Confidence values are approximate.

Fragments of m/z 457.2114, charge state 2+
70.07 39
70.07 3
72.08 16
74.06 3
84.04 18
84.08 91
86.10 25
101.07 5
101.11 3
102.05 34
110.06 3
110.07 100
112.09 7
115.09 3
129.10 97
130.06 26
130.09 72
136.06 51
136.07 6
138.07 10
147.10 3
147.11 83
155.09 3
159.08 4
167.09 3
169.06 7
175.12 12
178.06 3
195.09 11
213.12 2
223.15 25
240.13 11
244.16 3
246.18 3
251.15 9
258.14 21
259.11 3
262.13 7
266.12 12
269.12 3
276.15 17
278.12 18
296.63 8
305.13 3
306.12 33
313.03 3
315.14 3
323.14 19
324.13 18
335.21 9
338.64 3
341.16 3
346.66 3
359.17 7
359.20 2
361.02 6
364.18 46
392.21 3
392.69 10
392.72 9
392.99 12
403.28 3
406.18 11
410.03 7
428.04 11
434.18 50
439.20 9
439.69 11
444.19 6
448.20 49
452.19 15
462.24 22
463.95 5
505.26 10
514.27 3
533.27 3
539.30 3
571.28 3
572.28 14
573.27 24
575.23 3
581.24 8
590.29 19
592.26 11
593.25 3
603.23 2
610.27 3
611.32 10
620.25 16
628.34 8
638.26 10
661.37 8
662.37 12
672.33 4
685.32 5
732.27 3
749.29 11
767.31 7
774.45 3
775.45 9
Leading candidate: EGHQWEK, 99%
Elemental formula: C40H56N12O13 | Monoisotopic mass: 912.4090 Da | Mass error: -0.8 ppm | Cleavages seen: 6 of 6 | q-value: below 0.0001 | Precursor neutral mass: 912.408 Da | Residues whose order the peaks leave open: none
Ion assignments: 84.04 imm E-H2O | 84.08 imm K-NH3 | 101.07 imm Q | 101.11 imm K | 102.05 a1+ | 110.07 imm H | 129.10 y1-H2O+ | 130.09 y1-NH3+ | 147.11 y1+ | 159.08 a2+ | 167.09 int(GH-CO) | 169.06 b2-H2O+ | 195.09 int(GH) | 258.14 y2-H2O+ | 266.12 int(HQ) | 276.15 y2+ | 306.12 b3-H2O+ | 315.14 int(QW) | 323.14 int(GHQ) | 324.13 b3+ | 364.18 y5++ | 392.69 y6++ | 434.18 b4-H2O+ | 444.19 int(QWE) | 448.20 precursor-H2O++ | 452.19 b4+ | 462.24 y3+ | 572.28 y4-H2O+ | 573.27 y4-NH3+ | 581.24 int(HQWE) | 590.29 y4+ | 610.27 a5+ | 620.25 b5-H2O+ | 638.26 b5+ | 749.29 b6-H2O+ | 767.31 b6+

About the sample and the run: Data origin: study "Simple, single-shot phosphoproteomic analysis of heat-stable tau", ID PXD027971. Organisms in this study: Macaca mulatta and Rattus norvegicus. Sample conditions: material: dorsolateral prefrontal cortex; time: 25.3 years of age; age group: aged; extract: heat-stable fraction, total lysate (unenriched). Digestion enzyme: trypsin. Measured on Q Exactive.